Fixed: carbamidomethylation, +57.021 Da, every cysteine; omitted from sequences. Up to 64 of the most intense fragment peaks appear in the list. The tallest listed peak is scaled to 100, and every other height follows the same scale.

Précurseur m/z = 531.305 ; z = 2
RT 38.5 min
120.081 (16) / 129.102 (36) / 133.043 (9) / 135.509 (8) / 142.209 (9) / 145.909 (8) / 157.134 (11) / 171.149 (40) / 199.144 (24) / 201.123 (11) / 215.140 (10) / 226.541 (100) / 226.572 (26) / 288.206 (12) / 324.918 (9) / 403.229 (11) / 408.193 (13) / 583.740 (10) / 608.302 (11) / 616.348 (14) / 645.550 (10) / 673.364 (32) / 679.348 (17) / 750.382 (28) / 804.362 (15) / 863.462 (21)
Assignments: 408.193: y(3) +CTK, 608.302: y(5) +SI, 679.348: y(6) +A, 750.382: y(7) +A, 863.462: y(8) +L, 199.144: b(2) +VV, 129.102: y(1)-H2O, 171.149: a(2), 133.043: imm C(cam)
Matches:
* VVLAASICTK (99%)
Bonds covered: 5 of 9
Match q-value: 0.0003
Observed mass: 1060.595 Da

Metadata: Origin (species): Fomitopsis pinicola. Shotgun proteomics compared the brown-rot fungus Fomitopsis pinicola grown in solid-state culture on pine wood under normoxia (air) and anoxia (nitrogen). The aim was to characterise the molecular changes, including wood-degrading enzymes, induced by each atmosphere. The enzyme used for digestion was trypsin. Recorded on Orbitrap Exploris 480.